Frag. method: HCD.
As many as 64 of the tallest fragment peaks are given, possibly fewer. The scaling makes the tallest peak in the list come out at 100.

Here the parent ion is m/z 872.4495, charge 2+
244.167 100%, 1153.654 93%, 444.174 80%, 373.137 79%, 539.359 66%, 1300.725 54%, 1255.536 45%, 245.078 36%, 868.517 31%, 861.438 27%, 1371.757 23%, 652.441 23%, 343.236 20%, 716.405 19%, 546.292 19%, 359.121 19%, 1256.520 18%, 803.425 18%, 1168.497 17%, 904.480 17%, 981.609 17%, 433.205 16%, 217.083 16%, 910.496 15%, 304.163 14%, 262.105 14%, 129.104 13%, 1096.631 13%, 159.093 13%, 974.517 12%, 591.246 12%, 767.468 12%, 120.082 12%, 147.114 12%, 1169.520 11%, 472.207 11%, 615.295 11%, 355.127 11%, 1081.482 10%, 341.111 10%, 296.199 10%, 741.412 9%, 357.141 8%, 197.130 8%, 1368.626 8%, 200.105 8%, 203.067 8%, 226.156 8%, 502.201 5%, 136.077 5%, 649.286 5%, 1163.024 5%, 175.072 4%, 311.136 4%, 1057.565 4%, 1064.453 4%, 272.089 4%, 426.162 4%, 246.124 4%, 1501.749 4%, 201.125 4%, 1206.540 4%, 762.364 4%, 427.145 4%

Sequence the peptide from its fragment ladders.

The precursor at m/z 872.4495, charge 2+, has a neutral mass of 1742.884 Da.

We read the y series from the C-terminus, starting from water plus a proton (19.018):
y1 147.114: +128.096 = K
y2 244.167: +97.053 = P
y3 343.236: +99.069 = V
y5 539.359: +196.123 = tentatively P + V, order unknown
y6 652.441: +113.082 = L/I
y7 767.468: +115.027 = D
y8 868.517: +101.049 = T
y9 981.609: +113.092 = L/I
y10 1096.631: +115.022 = D
y11 1153.654: +57.023 = G
y12 1300.725: +147.071 = F
y13 1371.757: +71.032 = A
From the end of the y ladder to the whole peptide (MH+): 372.13 = an open gap

Series: b; read from: N-terminus; start: a proton (1.007):
b2 245.078: +244.071 = tentatively D + E, or M(+15.99) + P, order unknown
b3 373.137: +128.059 = Q
b4 444.174: +71.037 = A
b5 591.246: +147.072 = F

What the steps support is (244.071 Da)QAFGDLTDL(196.123 Da)VPK; they leave the rest open. I and L are not distinguished.

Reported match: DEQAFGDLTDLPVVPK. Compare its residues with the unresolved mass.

DE accounts for the 244.071 gap (calc. 244.070).
PV accounts for the 196.123 gap (calc. 196.121).
Peptide mass: 1742.873 Da (calculated).

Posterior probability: 99%
Interpreted peaks: 120.082 imm F | 129.104 y1-H2O | 147.114 y1 | 197.130 internal PV | 200.105 internal QA | 217.083 a2 | 226.156 y2-H2O | 244.167 y2 | 245.078 b2 | 296.199 internal PVV | 343.236 y3 | 355.127 b3-H2O | 373.137 b3 | 426.162 b4-H2O | 427.145 b4-NH3 | 444.174 b4 | 539.359 y5 | 591.246 b5 | 652.441 y6 | 741.412 y14-H2O 2+ | 767.468 y7 | 868.517 y8 | 981.609 y9 | 1096.631 y10 | 1153.654 y11 | 1300.725 y12 | 1371.757 y13